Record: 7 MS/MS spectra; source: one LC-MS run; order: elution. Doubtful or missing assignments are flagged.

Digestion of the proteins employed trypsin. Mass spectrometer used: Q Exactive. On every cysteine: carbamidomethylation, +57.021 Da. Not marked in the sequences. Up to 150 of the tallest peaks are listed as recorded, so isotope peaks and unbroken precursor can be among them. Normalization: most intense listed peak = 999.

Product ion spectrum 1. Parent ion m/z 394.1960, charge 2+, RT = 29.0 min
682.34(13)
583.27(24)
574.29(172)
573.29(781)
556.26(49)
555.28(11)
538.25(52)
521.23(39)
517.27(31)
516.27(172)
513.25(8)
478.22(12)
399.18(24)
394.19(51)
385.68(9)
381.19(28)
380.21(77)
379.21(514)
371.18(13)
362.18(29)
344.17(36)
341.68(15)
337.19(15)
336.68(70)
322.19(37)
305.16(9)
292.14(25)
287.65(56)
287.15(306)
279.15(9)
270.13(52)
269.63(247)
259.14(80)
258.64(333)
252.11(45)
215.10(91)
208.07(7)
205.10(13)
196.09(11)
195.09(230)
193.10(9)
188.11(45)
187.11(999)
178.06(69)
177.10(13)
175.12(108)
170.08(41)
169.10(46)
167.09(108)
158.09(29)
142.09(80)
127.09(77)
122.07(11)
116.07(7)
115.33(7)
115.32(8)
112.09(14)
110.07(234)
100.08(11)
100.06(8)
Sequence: DVGHGFR (probable)
Mods: none
Observed mass: 786.377 Da
Assignments: 110.07 is imm H; 112.09 is imm R-NH3; 158.09 is y(1)-NH3; 167.09 is internal GH-CO; 175.12 is y(1); 187.11 is a(2); 188.11 is a(2)+i; 195.09 is internal GH; 196.09 is internal GH+i; 205.10 is b(4)^2; 215.10 is b(2); 252.11 is internal GHG; 258.64 is y(4)^2; 259.14 is y(4)^2+i; 287.15 is y(5)^2; 287.65 is y(5)^2+i; 305.16 is y(2)-NH3; 322.19 is y(2); 336.68 is y(6)^2; 362.18 is y(3)-NH3; 379.21 is y(3); 380.21 is y(3)+i; 385.68 is parent-NH3^2; 394.19 is parent^2; 399.18 is internal GHGF; 516.27 is y(4); 517.27 is y(4)+i; 556.26 is y(5)-NH3; 573.29 is y(5); 574.29 is y(5)+i

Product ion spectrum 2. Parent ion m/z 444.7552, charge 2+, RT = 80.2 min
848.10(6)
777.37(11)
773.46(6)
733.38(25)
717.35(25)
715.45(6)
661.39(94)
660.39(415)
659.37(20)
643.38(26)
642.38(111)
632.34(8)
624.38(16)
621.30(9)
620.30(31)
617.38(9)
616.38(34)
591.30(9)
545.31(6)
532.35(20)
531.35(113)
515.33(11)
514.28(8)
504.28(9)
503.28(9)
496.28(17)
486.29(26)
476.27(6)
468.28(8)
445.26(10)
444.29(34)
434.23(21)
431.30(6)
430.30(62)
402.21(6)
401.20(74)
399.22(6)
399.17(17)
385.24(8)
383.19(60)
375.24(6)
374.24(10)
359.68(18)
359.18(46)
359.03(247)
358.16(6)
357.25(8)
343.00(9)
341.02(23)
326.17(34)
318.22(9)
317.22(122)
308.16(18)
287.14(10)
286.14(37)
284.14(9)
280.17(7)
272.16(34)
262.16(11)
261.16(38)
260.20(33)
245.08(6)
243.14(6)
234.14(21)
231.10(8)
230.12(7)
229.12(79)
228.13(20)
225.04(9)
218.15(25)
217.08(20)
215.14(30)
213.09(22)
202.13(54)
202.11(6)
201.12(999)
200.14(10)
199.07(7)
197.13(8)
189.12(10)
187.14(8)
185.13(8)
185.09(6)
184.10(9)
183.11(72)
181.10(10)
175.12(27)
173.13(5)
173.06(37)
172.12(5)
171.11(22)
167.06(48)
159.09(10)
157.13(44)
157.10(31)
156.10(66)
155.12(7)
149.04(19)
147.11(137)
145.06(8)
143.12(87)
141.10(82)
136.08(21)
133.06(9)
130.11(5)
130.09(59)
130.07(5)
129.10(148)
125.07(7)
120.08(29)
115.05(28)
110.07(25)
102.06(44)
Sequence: DIETLGIK (confident)
Mods: none
Observed mass: 887.496 Da
Assignments: 102.06 is imm E; 129.10 is y(1)-H2O; 130.09 is y(1)-NH3; 130.11 is y(1)-H2O+i; 143.12 is internal LG-CO; 147.11 is y(1); 171.11 is internal LG; 172.12 is internal LG+i; 187.14 is internal TL-CO; 197.13 is internal TL-H2O; 201.12 is a(2); 202.13 is a(2)+i; 213.09 is internal ET-H2O; 215.14 is internal TL; 229.12 is b(2); 230.12 is b(2)+i; 231.10 is internal ET; 260.20 is y(2); 272.16 is internal TLG; 317.22 is y(3); 318.22 is y(3)+i; 358.16 is b(3); 385.24 is internal TLGI; 401.20 is internal ETLG; 402.21 is internal ETLG+i; 430.30 is y(4); 431.30 is y(4)+i; 531.35 is y(5); 532.35 is y(5)+i; 642.38 is y(6)-H2O; 643.38 is y(6)-H2O+i; 660.39 is y(6); 661.39 is y(6)+i

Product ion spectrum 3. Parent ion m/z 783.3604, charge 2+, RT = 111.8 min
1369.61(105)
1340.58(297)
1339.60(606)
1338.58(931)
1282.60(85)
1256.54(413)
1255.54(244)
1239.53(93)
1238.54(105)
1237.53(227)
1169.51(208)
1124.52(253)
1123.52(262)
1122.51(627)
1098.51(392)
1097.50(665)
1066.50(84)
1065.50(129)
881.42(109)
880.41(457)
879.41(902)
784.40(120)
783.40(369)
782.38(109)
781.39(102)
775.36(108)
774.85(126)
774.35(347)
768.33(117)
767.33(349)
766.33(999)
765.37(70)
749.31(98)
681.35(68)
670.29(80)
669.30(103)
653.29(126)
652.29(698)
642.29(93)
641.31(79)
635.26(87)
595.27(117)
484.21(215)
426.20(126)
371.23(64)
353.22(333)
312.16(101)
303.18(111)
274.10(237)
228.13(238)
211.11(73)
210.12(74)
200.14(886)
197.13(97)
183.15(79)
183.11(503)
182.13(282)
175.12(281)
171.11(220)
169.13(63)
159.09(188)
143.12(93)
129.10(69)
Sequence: unidentified
Observed mass: 1564.706 Da

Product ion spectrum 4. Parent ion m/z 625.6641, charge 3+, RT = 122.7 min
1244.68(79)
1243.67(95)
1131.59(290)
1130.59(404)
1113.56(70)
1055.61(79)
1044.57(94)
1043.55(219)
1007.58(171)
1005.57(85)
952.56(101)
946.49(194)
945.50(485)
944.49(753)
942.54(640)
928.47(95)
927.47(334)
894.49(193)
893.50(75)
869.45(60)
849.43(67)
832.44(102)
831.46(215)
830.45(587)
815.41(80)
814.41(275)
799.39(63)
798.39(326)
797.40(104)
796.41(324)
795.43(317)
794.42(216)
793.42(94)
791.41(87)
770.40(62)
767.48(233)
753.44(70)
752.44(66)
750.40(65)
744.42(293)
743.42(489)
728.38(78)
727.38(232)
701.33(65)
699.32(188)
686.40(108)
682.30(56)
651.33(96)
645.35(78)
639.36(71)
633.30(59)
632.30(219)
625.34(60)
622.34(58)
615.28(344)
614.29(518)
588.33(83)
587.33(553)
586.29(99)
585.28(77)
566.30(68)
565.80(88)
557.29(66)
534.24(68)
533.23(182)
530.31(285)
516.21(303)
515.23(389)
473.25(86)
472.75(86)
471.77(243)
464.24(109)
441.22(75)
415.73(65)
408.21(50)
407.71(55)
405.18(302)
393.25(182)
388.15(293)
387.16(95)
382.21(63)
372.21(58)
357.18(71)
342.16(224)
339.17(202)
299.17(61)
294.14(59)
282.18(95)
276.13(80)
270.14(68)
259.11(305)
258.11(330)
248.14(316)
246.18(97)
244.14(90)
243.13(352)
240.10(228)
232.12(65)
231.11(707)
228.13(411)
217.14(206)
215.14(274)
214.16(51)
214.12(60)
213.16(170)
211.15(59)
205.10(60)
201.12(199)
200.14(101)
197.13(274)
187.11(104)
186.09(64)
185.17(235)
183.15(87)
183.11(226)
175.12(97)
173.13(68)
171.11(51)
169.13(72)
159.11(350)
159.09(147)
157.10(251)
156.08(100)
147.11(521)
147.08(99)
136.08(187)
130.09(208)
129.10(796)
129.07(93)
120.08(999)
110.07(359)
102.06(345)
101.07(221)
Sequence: no confident match
Observed mass: 1873.970 Da

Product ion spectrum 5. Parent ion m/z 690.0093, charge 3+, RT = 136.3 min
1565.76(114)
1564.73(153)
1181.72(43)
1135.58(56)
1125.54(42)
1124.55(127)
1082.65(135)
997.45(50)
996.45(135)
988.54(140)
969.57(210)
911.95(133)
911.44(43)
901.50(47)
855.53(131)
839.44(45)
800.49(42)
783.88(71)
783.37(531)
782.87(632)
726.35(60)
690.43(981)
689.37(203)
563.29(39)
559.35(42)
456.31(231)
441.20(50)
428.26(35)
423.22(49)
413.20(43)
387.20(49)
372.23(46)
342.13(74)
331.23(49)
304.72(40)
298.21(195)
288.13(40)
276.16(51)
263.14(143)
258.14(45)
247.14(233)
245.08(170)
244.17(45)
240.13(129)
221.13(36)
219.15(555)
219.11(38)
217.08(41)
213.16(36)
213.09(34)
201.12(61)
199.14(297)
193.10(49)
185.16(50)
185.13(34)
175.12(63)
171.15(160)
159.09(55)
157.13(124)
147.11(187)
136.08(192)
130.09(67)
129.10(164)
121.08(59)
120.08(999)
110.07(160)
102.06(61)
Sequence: VFASVPEDVKSDEELFEK (probable)
Mods: none
Observed mass: 2067.006 Da
Assignments: 102.06 is imm E; 120.08 is imm F; 121.08 is imm F+i; 129.10 is y(1)-H2O; 130.09 is y(1)-NH3; 147.11 is y(1); 217.08 is internal ED-CO; 219.11 is internal FA; 219.15 is a(2); 245.08 is internal ED; 247.14 is b(2); 258.14 is y(2)-H2O; 276.16 is y(2); 342.13 is internal PED; 387.20 is b(4)-H2O; 413.20 is internal SVPE; 423.22 is y(3); 441.20 is internal VPED; 782.87 is y(13)^2; 783.37 is y(13)^2+i; 783.88 is y(13)^2+2i; 911.44 is y(16)^2; 996.45 is y(8); 997.45 is y(8)+i; 1124.55 is y(9); 1125.54 is y(9)+i; 1564.73 is y(13)

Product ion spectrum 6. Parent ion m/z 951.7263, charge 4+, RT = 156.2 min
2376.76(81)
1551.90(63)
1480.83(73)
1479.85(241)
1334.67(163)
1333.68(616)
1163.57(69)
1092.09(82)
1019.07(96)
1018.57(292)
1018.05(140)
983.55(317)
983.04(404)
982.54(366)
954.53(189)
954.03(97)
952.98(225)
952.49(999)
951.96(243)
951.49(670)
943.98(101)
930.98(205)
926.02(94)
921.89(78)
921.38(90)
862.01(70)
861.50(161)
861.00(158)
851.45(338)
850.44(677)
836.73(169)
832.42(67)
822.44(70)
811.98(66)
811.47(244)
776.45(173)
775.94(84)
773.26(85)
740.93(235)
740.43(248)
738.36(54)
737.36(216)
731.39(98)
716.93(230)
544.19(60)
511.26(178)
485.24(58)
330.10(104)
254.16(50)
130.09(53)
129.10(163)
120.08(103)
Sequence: no peptide assigned
Observed mass: 3802.876 Da

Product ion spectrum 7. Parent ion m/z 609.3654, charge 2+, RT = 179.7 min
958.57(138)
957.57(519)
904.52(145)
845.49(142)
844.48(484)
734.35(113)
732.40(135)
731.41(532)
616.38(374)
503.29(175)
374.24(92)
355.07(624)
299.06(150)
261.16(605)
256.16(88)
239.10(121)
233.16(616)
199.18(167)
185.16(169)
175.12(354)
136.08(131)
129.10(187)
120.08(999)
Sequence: LFLIDLGLASR (probable)
Mods: none
Observed mass: 1216.716 Da
Assignments: 120.08 is imm F; 175.12 is y(1); 233.16 is a(2); 261.16 is b(2); 374.24 is b(3); 503.29 is y(5); 616.38 is y(6); 731.41 is y(7); 844.48 is y(8); 845.49 is y(8)+i; 957.57 is y(9); 958.57 is y(9)+i